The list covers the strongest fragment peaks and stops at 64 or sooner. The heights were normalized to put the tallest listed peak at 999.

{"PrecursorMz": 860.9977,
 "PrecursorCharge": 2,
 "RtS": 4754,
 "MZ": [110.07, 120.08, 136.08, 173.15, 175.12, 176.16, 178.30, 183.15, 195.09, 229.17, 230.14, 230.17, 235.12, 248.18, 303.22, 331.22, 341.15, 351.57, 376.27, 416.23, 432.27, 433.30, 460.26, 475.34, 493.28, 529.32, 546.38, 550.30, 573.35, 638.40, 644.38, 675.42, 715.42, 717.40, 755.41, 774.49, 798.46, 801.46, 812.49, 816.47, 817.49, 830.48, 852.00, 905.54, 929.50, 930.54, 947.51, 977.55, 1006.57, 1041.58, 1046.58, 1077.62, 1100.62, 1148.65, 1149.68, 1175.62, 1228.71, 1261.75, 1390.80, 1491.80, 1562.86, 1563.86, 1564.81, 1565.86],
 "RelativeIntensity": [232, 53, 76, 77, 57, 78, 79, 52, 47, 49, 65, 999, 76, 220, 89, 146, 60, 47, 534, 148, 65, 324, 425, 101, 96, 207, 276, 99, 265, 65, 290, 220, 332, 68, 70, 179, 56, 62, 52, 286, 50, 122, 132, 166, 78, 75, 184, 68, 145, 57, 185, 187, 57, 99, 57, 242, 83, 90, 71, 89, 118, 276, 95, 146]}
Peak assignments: 230.17 cleaved tag, 303.22 a1, 331.22 b1, 376.27 y1, 432.27 a2, 433.30 y2, 460.26 b2, 546.38 y3, 573.35 b3, 644.38 b4, 675.42 y4, 715.42 b5, 774.49 y5, 798.46 b6-H2O, 816.47 b6, 852.00 precursor-H2O(2+), 905.54 y6, 929.50 b7-H2O, 947.51 b7, 1006.57 y7, 1046.58 b8, 1077.62 y8, 1148.65 y9, 1175.62 b9, 1261.75 y10, 1390.80 y11
Top candidate: (tmt)-TELAATMVELGK(tmt) (99%)
Modified residues: a TMT 6/10/11-plex tag on the N-terminus and a TMT 6/10/11-plex tag on K12 | Theoretical neutral mass: 1719.9847 Da | Matched intensity: 63% | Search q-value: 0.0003

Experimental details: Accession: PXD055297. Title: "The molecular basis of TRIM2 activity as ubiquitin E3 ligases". Species listed for the study: Homo sapiens and Mus musculus. Sample conditions: method: TMT isobaric labelling, high pH reversed-phase fractionation, nanoLC-MS/MS DDA; fraction: fraction 3. Protein cleavage by trypsin. The method of fragmentation was HCD.